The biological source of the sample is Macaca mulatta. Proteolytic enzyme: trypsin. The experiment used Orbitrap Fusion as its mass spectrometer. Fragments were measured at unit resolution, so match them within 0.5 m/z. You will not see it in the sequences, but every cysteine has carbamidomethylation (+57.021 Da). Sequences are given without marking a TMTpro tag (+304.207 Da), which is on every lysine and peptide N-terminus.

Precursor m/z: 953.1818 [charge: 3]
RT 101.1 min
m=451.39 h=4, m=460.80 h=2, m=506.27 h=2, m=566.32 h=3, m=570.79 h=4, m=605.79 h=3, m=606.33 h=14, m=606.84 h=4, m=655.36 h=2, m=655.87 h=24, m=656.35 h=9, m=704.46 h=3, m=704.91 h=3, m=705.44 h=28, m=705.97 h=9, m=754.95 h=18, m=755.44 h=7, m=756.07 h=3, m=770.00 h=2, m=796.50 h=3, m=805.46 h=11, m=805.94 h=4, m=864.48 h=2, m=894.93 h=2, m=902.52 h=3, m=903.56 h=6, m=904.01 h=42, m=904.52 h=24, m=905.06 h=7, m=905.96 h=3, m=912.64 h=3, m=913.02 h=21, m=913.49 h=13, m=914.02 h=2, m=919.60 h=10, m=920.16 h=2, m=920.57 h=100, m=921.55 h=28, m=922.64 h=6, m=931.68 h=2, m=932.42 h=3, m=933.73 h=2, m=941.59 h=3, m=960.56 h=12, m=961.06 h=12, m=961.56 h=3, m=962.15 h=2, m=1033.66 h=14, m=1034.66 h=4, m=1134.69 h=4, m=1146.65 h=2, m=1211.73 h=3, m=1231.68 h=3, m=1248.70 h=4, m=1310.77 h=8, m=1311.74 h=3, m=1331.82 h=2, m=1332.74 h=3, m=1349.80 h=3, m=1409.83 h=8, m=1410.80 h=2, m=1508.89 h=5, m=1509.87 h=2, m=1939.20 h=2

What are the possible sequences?
INTACFEAVVVTNTIPQEDK [99%]

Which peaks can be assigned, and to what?
y1 451.39, y2 566.32, y5 920.57, y5(2+) 460.80, y6 1033.66, y7 1134.69, y8 1248.70, y9 1349.80, b4 704.46, b5 864.48, b8(2+) 606.33, b9 1310.77, b9(2+) 655.87, b10 1409.83, b10(2+) 705.44, b11 1508.89, b11(2+) 754.95, b14(2+) 913.02, b18(2+) 1146.65, y5-H2O 902.52, y5-NH3 903.56, y8-NH3 1231.68, y9-H2O 1331.82, y9-NH3 1332.74, b12-H2O(2+) 796.50, b14-H2O(2+) 904.01, b15-H2O(2+) 960.56, b12(2+) or y4-H2O 805.46, y5 M+1 921.55, y6 M+1 1034.66, b9 M+1 1311.74, b10 M+1 1410.80, b11 M+1 1509.87

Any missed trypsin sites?
No site was missed.

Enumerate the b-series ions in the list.
b4, b5, b8, b9, b10, b11, b14 and b18.

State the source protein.
ribose-phosphate diphosphokinase (PRPS1L1, A0A5F8A181), residues 261 to 280.

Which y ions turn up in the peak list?
y1, y2, y5, y6, y7, y8 and y9.